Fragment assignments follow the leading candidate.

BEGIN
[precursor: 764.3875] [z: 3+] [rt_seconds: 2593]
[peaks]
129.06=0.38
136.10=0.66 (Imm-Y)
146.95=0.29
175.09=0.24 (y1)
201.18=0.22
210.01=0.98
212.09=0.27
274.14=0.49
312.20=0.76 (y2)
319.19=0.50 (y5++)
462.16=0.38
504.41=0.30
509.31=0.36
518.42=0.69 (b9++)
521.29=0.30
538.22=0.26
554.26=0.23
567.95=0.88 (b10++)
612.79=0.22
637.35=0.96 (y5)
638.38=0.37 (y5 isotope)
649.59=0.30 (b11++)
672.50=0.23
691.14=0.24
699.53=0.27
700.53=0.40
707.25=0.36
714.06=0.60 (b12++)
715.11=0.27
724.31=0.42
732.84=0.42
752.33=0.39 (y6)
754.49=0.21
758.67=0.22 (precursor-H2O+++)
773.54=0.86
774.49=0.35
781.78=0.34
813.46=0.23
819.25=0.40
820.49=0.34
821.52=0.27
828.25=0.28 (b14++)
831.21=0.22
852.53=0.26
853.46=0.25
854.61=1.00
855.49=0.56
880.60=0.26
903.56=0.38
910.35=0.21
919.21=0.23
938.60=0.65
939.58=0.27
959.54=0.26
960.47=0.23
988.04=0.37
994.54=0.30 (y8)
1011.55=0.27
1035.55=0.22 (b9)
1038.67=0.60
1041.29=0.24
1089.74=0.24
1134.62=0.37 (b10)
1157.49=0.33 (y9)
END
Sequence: EGAIHREELVYELN[Deamidated]PLDHR
Confidence in the match: 98%
Could also be: -
Error: +2.8 ppm
Bonds covered: 8 of 18
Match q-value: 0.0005
Order not shown by the fragments: E1-L9, P15-D17

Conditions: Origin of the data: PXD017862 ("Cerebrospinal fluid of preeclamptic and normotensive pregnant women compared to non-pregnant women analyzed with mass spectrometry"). Sample: Homo sapiens. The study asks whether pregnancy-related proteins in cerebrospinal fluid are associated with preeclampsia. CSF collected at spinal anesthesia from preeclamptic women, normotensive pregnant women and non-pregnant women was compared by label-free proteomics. Recorded for this sample: material: cerebrospinal fluid. The digest was prepared with trypsin. Note that the data were acquired on Orbitrap Fusion Lumos with HCD fragmentation. Fragment tolerance: 0.5 m/z.